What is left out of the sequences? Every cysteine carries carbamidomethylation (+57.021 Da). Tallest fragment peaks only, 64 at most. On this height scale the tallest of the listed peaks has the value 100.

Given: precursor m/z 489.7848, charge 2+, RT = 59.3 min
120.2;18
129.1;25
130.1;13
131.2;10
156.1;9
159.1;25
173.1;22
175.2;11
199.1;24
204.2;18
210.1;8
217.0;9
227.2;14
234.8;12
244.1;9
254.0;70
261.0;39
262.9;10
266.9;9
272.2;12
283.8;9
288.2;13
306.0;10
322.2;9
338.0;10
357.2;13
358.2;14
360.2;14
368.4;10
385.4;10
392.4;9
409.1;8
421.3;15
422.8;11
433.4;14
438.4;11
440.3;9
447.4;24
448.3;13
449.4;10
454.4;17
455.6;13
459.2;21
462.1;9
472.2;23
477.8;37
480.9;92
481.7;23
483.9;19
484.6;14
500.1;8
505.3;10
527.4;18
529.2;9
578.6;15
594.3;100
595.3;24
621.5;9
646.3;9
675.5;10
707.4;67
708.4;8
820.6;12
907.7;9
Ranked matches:
1. ASLLFSVGGK: 0.99
Calculated monoisotopic mass: 977.5546 Da; Precursor error: +0.5 ppm; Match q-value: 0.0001; Neutral mass: 977.555 Da; Residues the ladder does not order: G9-K10
Marked peaks: 594.3: y6, 480.9: precursor-H2O^2+, 254.0: b3-H2O, 707.4: y7, 261.0: y3, 159.1: b2, 129.1: y1-H2O, 595.3: y6 isotope, 447.4: y5, 120.2: F immonium, 204.2: y2, 454.4: y9^2+, 360.2: y4, 357.2: a4, 820.6: y8, 272.2: b3, 385.4: b4, 907.7: y9, 244.1: a3 or y3-NH3, 708.4: y7 isotope

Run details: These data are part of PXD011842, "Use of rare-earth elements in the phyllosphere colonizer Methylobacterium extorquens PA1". The sample material stems from Methylorubrum extorquens PA1. The sample: strain: PA1; material: bacterial cells; setting: in planta (Arabidopsis thaliana phyllosphere). Digestion was done with trypsin. Instrument used: Orbitrap Fusion. Fragmentation used: HCD. Fragment tolerance: 0.5 m/z.